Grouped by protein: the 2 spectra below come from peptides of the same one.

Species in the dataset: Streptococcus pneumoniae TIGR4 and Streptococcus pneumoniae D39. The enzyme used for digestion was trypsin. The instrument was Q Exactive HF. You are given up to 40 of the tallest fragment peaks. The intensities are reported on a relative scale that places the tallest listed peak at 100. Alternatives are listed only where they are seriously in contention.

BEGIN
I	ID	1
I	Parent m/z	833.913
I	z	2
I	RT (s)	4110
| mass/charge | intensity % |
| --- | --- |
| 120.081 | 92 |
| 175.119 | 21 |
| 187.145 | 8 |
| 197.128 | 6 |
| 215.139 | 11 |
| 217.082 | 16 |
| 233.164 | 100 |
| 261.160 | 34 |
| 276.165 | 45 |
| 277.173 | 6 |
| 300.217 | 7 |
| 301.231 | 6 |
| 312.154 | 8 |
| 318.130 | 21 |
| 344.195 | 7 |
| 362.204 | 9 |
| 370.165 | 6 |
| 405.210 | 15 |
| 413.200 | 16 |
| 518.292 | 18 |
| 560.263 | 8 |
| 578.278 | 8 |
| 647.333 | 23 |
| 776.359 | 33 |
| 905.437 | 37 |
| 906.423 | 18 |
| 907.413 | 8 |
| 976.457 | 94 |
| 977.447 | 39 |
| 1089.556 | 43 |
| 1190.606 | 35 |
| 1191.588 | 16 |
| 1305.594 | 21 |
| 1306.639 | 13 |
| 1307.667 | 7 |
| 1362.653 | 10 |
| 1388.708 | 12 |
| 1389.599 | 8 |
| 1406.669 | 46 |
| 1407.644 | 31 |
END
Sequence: FITDTLAEEEIETR [0.99]
Fragment ions: 120.081 immonium F; 175.119 y1; 187.145 internal-IT-CO; 197.128 internal-IT-H2O; 215.139 internal-IT; 217.082 internal-TD; 233.164 a2; 261.160 b2; 276.165 y2; 318.130 internal-TDT; 344.195 b3-H2O; 362.204 b3; 405.210 y3; 518.292 y4; 560.263 b5-H2O; 578.278 b5; 647.333 y5; 905.437 y7; 976.457 y8; 1089.556 y9; 1190.606 y10; 1305.594 y11; 1406.669 y12

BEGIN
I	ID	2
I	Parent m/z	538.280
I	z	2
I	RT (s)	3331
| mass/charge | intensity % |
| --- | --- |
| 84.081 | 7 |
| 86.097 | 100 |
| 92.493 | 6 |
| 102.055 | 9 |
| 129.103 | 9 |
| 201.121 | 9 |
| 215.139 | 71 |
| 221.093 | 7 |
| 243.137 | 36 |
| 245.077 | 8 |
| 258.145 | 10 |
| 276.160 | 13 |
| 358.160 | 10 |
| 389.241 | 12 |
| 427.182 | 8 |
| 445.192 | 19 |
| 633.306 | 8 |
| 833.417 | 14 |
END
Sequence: LESLDEIEK [0.99]
Fragment ions: 84.081 immonium K-NH3; 86.097 immonium L/I; 102.055 immonium E; 129.103 y1-H2O; 215.139 a2; 243.137 b2; 245.077 internal-DE; 258.145 y2-H2O; 276.160 y2; 358.160 internal-LDE; 389.241 y3; 445.192 internal-ESLD; 633.306 y5; 833.417 y7

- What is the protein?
  Tagatose-6-phosphate kinase (SPD_0772, A0A0H2ZPQ7, Streptococcus pneumoniae).

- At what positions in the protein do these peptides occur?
  FITDTLAEEEIETR (66-79), LESLDEIEK (193-201).

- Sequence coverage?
  The protein has 303 residues and they cover 23 of them (8%).